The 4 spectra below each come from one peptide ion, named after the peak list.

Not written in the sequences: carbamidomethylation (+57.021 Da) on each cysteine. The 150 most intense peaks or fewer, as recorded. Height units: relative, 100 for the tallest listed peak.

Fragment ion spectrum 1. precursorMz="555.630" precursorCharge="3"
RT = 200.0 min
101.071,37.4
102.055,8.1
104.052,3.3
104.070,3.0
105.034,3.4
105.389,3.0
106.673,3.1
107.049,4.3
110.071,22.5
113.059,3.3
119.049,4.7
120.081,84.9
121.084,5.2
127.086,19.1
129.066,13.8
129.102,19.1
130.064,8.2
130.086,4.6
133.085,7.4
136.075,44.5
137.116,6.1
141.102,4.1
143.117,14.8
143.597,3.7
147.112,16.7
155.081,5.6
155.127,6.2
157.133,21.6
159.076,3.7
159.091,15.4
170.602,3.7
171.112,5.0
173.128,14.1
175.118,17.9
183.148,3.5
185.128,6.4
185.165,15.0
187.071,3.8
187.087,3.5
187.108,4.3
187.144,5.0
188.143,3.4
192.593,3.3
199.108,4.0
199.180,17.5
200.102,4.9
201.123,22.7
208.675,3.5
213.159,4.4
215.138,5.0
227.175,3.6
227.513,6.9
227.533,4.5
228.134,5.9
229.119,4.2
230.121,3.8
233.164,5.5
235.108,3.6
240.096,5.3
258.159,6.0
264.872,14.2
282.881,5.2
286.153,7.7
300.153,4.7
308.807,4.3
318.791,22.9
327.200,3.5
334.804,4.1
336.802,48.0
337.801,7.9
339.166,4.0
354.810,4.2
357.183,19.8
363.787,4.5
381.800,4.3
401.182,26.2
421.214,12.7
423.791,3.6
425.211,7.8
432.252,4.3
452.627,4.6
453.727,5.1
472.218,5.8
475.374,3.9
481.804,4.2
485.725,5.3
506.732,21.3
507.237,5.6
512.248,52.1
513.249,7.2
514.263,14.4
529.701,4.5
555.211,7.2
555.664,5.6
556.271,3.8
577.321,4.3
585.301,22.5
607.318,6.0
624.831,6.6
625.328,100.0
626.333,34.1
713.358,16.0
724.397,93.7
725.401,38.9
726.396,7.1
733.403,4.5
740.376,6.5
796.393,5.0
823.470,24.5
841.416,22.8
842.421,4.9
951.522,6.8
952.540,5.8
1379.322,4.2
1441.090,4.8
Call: VWDLAQQVVLSSYR isolated at M+1
Reliability: very likely, 90%
Precursor neutral mass: 1663.868 Da (M+1 peak)
Order not fixed by the main ion series: V1-W2, S12-Y13
Fragment annotation: [(625.328, "y5+"), (724.397, "y6+"), (512.248, "y4+"), (136.075, "Y immonium"), (725.401, "y6+ 13C"), (101.071, "Q immonium"), (626.333, "y5+ 13C"), (401.182, "b3+"), (823.470, "y7+"), (841.416, "b7+"), (585.301, "b5+"), (175.118, "y1+"), (713.358, "b6+"), (159.091, "W immonium"), (514.263, "b4+"), (425.211, "y3+"), (286.153, "b2+"), (513.249, "y4+ 13C"), (951.522, "y8+"), (607.318, "y5-H2O+"), (258.159, "a2+"), (842.421, "b7+ 13C"), (300.153, "DLA internal"), (327.200, "QVV internal")]

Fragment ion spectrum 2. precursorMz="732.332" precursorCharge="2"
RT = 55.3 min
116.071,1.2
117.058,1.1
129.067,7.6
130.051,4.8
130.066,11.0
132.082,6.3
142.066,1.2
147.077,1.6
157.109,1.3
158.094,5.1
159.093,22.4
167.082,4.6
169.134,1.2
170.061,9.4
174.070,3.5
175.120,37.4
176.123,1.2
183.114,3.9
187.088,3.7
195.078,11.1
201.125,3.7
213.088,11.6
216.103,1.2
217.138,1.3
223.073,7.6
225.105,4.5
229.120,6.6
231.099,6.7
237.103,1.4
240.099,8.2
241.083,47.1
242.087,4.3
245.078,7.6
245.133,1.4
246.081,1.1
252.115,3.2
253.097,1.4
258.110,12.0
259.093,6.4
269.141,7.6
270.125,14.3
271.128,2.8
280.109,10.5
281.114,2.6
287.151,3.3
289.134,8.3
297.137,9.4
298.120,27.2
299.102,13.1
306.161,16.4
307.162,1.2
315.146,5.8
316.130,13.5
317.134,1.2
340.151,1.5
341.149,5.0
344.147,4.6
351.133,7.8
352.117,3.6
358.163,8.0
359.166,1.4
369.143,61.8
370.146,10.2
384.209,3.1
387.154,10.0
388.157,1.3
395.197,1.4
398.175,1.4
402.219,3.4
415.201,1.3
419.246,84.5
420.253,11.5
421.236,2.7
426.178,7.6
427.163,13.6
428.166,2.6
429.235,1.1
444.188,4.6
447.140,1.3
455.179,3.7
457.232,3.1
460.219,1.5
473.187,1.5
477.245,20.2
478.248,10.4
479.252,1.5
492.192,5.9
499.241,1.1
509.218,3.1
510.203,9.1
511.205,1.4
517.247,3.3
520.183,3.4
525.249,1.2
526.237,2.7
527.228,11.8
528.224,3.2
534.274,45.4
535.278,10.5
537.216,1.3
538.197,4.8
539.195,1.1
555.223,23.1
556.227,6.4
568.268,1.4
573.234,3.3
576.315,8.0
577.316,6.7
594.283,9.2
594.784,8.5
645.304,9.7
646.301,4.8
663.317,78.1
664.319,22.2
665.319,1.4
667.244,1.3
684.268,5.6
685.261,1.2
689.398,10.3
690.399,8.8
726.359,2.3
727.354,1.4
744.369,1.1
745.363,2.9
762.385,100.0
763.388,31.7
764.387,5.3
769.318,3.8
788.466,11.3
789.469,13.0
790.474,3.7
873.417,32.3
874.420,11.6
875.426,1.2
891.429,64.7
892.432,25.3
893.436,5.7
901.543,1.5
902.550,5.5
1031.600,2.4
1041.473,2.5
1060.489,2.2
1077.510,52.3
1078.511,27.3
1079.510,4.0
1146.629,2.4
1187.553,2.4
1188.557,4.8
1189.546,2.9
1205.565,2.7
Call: EEQWEVEDLMR
Reliability: near certain, 99%
Precursor neutral mass: 1462.649 Da
Order not fixed by the main ion series: none
Fragment annotation: [(762.385, "y6+"), (419.246, "y3+"), (663.317, "y5+"), (891.429, "y7+"), (369.143, "b3-H2O+"), (1077.510, "y8+"), (241.083, "b2-H2O+"), (534.274, "y4+"), (175.120, "y1+"), (873.417, "y7-H2O+"), (763.388, "y6+ 13C"), (1078.511, "y8+ 13C"), (298.120, "WE-H2O internal"), (892.432, "y7+ 13C"), (555.223, "b4-H2O+"), (159.093, "W immonium"), (664.319, "y5+ 13C"), (306.161, "y2+"), (316.130, "WE internal"), (258.110, "EQ internal"), (874.420, "y7-H2O+ 13C"), (420.253, "y3+ 13C"), (535.278, "y4+ 13C"), (370.146, "b3-H2O+ 13C"), (387.154, "b3+"), (645.304, "y5-H2O+"), (594.283, "y9-H2O++"), (594.784, "y9-H2O++ 13C"), (289.134, "y2-NH3+"), (240.099, "EQ-H2O internal"), (358.163, "EVE internal"), (426.178, "EQW-H2O internal"), (245.078, "ED internal"), (231.099, "a2+"), (229.120, "EV internal"), (259.093, "b2+"), (556.227, "b4-H2O+ 13C"), (315.146, "QW internal"), (893.436, "y7+ 13C2"), (684.268, "b5-H2O+"), (764.387, "y6+ 13C2"), (158.094, "y1-NH3+"), (344.147, "VED internal"), (444.188, "EQW internal"), (242.087, "b2-H2O+ 13C"), (1079.510, "y8+ 13C2"), (201.125, "EV-CO internal"), (402.219, "y3-NH3+"), (517.247, "y4-NH3+"), (287.151, "QW-CO internal"), (573.234, "b4+"), (457.232, "VEDL internal"), (745.363, "y6-NH3+"), (1205.565, "y9+"), (1187.553, "y9-H2O+"), (1060.489, "y8-NH3+"), (340.151, "EVE-H2O internal"), (359.166, "EVE internal 13C"), (245.133, "LM internal"), (665.319, "y5+ 13C2"), (217.138, "LM-CO internal"), (415.201, "WEV internal"), (157.109, "y1-H2O+"), (388.157, "b3+ 13C"), (317.134, "WE internal 13C"), (307.162, "y2+ 13C"), (875.426, "y7-H2O+ 13C2"), (176.123, "y1+ 13C"), (246.081, "ED internal 13C"), (744.369, "y6-H2O+")]

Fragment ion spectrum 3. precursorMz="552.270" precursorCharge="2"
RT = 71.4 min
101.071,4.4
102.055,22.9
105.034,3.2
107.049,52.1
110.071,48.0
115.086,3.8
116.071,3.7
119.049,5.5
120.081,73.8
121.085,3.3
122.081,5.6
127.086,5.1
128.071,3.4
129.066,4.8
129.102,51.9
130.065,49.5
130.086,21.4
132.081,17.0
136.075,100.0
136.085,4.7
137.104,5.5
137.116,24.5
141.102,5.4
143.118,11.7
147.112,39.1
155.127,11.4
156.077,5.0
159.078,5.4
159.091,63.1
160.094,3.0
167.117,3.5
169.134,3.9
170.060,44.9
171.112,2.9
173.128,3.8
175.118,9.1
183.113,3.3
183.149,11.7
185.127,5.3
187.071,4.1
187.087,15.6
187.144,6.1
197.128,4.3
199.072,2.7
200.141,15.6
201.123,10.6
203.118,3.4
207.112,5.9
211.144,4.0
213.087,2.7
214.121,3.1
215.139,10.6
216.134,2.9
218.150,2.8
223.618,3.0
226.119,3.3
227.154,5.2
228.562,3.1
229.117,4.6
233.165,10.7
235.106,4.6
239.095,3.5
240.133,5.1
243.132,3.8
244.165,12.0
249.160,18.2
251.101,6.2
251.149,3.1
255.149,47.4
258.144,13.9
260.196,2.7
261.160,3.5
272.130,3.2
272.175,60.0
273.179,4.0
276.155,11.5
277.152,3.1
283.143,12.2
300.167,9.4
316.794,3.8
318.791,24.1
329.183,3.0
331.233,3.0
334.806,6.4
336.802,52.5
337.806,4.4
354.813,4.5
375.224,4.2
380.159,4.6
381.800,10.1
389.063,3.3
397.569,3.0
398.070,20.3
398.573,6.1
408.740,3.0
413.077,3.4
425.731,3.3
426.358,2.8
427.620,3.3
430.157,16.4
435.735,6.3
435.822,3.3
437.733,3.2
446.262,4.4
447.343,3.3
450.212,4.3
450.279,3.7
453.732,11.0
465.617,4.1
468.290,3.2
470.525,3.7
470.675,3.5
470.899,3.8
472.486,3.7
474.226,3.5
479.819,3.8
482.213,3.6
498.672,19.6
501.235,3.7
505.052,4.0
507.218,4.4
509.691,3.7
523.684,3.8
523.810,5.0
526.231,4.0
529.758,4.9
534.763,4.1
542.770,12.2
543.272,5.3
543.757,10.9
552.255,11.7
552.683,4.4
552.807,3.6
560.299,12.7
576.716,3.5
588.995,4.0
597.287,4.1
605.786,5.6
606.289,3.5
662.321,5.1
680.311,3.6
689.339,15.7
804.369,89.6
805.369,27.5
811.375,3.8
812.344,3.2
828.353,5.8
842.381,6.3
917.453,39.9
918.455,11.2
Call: WLN[+0.9840]ENAVEK
Reliability: near certain, 99%
Precursor neutral mass: 1102.525 Da
Order not fixed by the main ion series: none
Fragment annotation: [(804.369, "y7+"), (159.091, "W immonium"), (272.175, "a2+"), (129.102, "y1-H2O+"), (917.453, "y8+"), (147.112, "y1+"), (805.369, "y7+ 13C"), (102.055, "E immonium"), (130.086, "y1-NH3+"), (430.157, "N[+0.9840]ENA internal"), (689.339, "y6+"), (258.144, "y2-H2O+"), (560.299, "y5+"), (276.155, "y2+"), (918.455, "y8+ 13C"), (543.757, "parent-NH3++"), (300.167, "b2+"), (446.262, "y4+"), (375.224, "y3+"), (526.231, "b4-H2O+"), (273.179, "a2+ 13C"), (811.375, "b7-NH3+"), (160.094, "W immonium 13C")]

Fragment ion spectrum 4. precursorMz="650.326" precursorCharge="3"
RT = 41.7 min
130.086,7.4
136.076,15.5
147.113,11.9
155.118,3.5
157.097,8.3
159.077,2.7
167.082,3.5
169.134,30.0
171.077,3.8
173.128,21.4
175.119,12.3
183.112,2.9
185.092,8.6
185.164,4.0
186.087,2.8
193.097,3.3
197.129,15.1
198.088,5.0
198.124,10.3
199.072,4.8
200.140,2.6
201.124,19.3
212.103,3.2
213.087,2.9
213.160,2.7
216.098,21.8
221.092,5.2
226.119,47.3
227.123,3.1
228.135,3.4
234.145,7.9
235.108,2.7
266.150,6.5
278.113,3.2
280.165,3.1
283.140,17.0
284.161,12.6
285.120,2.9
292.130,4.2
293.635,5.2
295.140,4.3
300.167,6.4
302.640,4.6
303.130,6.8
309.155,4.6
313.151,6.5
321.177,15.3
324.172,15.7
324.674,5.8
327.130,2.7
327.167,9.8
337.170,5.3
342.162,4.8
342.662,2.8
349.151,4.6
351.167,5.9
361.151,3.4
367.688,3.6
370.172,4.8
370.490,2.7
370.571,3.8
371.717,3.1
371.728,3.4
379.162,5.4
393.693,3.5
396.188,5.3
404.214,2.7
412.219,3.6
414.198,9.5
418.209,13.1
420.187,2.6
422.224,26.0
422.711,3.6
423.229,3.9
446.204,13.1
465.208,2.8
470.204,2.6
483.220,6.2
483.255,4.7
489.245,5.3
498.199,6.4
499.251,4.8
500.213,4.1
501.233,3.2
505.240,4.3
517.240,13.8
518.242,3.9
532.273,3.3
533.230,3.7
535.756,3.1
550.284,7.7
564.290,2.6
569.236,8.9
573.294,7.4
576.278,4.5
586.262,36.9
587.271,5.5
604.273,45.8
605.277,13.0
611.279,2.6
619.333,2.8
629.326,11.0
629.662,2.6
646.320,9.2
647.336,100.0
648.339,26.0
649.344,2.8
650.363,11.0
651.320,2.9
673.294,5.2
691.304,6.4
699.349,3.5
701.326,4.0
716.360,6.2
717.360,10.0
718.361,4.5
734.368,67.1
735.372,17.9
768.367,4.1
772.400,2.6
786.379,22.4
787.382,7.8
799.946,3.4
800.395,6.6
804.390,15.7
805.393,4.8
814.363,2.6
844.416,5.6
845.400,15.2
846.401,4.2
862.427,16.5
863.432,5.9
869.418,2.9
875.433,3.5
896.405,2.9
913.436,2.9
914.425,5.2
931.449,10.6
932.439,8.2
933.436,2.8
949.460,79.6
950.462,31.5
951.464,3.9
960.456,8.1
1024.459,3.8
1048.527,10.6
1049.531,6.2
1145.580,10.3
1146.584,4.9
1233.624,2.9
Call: LSPQGYASPVSQSPQTSSK
Reliability: near certain, 99%
Precursor neutral mass: 1947.956 Da
Order not fixed by the main ion series: L1-S2, P3-G5
Fragment annotation: [(647.336, "y6+"), (949.460, "y9+"), (734.368, "y7+"), (226.119, "PQ internal"), (604.273, "PQGYAS internal"), (950.462, "y9+ 13C"), (169.134, "PV-CO internal"), (422.224, "y4+"), (648.339, "y6+ 13C"), (786.379, "b8-H2O+"), (216.098, "SQ internal"), (173.128, "a2+"), (201.124, "b2+"), (735.372, "y7+ 13C"), (283.140, "PQG internal"), (862.427, "y8+"), (324.172, "y6++"), (804.390, "b8+"), (136.076, "Y immonium"), (321.177, "y3+"), (845.400, "y8-NH3+"), (197.129, "PV internal"), (517.240, "PQGYA internal"), (446.204, "PQGY internal"), (605.277, "PQGYAS internal 13C"), (284.161, "SPV internal"), (147.113, "y1+"), (629.326, "y6-H2O+"), (931.449, "y9-H2O+"), (1048.527, "y10+"), (1145.580, "y11+"), (198.124, "PQ-CO internal"), (717.360, "b7+"), (327.167, "PQT internal"), (414.198, "SPQT internal"), (646.320, "b6+"), (185.092, "SP internal"), (157.097, "SP-CO internal"), (932.439, "y9-NH3+"), (234.145, "y2+"), (787.382, "b8-H2O+ 13C"), (550.284, "y5+"), (573.294, "y11++"), (130.086, "y1-NH3+"), (303.130, "SQS internal"), (313.151, "SPQ internal"), (266.150, "SPV-H2O internal"), (716.360, "y7-H2O+"), (1049.531, "y10+ 13C"), (863.432, "y8+ 13C"), (324.674, "y6++ 13C"), (844.416, "y8-H2O+"), (379.162, "GYAS internal"), (221.092, "GY internal"), (198.088, "SQ-H2O internal"), (1146.584, "y11+ 13C"), (370.172, "SPQG internal"), (805.393, "b8+ 13C"), (499.251, "PVSQS internal"), (483.255, "b5+"), (309.155, "PQT-H2O internal"), (349.151, "QGY internal"), (718.361, "b7+ 13C"), (295.140, "SPQ-H2O internal"), (292.130, "GYA internal"), (846.401, "y8-NH3+ 13C"), (518.242, "PQGYA internal 13C"), (951.464, "y9+ 13C2"), (423.229, "y4+ 13C"), (367.688, "y7++"), (422.711, "y8-H2O++"), (412.219, "PVSQ internal"), (699.349, "b7-H2O+"), (167.082, "SP-H2O internal"), (193.097, "GY-CO internal"), (532.273, "y5-H2O+"), (501.233, "PQTSS internal"), (280.165, "b3-H2O+"), (227.123, "PQ internal 13C"), (183.112, "b2-H2O+"), (285.120, "SQS-H2O internal"), (186.087, "QG internal"), (933.436, "y9-NH3+ 13C"), (649.344, "y6+ 13C2"), (235.108, "YA internal"), (159.077, "AS internal"), (404.214, "y4-H2O+"), (420.187, "QGYA internal"), (564.290, "y11-H2O++")]

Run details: The sample was taken from Homo sapiens. Digestion of the proteins employed trypsin. These are HCD spectra.